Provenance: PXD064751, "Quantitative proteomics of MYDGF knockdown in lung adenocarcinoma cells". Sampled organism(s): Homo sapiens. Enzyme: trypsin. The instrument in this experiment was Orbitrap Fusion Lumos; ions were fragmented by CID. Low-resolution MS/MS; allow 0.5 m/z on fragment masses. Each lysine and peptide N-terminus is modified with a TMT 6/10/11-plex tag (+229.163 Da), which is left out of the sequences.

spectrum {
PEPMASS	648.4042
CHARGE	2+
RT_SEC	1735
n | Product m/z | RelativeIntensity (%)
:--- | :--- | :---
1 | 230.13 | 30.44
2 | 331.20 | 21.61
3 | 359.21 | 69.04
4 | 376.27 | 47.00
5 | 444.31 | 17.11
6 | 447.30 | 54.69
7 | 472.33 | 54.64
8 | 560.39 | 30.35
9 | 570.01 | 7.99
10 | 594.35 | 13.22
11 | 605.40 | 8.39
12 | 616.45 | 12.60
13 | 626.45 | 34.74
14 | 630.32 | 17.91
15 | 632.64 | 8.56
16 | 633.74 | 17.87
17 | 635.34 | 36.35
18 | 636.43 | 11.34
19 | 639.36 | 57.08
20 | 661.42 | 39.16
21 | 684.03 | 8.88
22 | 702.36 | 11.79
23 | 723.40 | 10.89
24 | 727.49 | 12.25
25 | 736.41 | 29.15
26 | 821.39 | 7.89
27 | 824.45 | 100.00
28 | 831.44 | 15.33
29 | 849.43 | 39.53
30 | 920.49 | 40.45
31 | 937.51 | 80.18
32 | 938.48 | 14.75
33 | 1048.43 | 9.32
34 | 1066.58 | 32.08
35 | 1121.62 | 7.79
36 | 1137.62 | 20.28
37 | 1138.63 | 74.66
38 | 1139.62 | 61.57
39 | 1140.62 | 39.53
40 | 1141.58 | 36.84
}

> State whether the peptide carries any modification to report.
No modifications to list.

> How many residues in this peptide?
7 residues in total.

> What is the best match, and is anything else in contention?
EIYTLAK, probability 99%

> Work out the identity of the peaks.
y1 = 376.27, y2 = 447.30, y3 = 560.39, y4 = 661.42, y5 = 824.45, y6 = 937.51, b1 = 359.21, b2 = 472.33, b3 = 635.34, b4 = 736.41, b5 = 849.43, b6 = 920.49, b5-H2O = 831.44, a1 = 331.20, a2 = 444.31, a5 = 821.39, precursor-H2O++ = 639.36, b3 13C = 636.43, y6 13C = 938.48

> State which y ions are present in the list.
y1, y2, y3, y4, y5 and y6.